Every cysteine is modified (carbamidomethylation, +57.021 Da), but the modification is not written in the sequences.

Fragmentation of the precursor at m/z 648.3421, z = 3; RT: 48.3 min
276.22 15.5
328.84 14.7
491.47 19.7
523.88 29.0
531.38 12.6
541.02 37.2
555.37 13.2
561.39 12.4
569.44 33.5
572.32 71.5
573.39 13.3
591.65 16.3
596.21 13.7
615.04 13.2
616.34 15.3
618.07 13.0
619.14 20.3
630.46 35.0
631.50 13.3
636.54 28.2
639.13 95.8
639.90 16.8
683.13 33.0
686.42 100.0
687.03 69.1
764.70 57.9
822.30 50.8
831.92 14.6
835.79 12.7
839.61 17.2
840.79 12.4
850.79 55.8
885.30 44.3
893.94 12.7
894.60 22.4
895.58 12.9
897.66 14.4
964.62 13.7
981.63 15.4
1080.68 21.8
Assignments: y5++ 328.84; y8 981.63; y8++ 491.47; y9 1080.68; y9++ 541.02; y11++ 686.42; y16++ 893.94; b6 572.32; b16++ 885.30; b6-NH3 555.37; b6 isotope 573.39
Best match: RVGGSN(deam)YQVPVEVRPER (probable)
Modified residues: deamidation on N6; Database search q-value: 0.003; Protein: Small ribosomal subunit protein uS7 (rpsG, A6QEJ8); Position in protein: 79-95; Species: Staphylococcus aureus; Measured neutral mass: 1942.004 Da

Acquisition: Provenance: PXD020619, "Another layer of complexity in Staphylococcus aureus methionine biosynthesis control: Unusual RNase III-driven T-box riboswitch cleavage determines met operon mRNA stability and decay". This one is from Staphylococcus aureus subsp. aureus str. Newman. Experimental condition: strain: Newman; material: cells; medium: chemically defined medium without methionine; treatment: methionine addition after methionine deprivation; dose: 10 mM methionine; time: 60 min after methionine addition; method: Orbitrap Elite, label-free. Digested with trypsin. Fragmentation mode: CID. MS2 resolution: low (0.5 m/z tolerance).